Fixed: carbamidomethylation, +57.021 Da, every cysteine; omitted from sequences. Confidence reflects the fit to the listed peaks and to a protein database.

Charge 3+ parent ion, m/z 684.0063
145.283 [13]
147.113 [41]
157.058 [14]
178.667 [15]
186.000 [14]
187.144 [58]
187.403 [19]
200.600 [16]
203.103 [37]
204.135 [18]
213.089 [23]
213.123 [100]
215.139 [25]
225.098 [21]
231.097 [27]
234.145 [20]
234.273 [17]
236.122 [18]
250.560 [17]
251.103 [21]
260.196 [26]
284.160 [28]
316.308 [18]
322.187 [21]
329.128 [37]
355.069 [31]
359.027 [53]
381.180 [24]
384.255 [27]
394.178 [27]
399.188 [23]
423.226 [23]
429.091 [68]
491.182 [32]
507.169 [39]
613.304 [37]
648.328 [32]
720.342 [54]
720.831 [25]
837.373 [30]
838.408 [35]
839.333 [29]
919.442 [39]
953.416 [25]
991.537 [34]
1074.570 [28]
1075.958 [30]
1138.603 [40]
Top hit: (fo)-ALADLVHSHIQSNELCSK
Assignment confidence: 0.30
Other possibilities: none of these - 0.70
Precursor neutral mass: 2048.997 Da
Fragment annotation: y1 (147.113), b2 (213.123), y2 (234.145), b3 (284.160), b4-H2O (381.180), y3 (394.178), b4 (399.188), y16^3 (613.304), y12^2 (720.342), y7 (837.373), y16^2 (919.442)

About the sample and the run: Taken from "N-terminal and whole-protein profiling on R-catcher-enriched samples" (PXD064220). Sampled organism(s): Homo sapiens. Sample conditions: material: cell line lysate, R-catcher-enriched proteins; treatment: R-catcher pull-down (N-terminal arginylation binder); extract: whole-protein tryptic digest, high-pH RPLC fractionated; fraction: high-pH fraction 11. Digested with trypsin. Acquired on Q Exactive with HCD.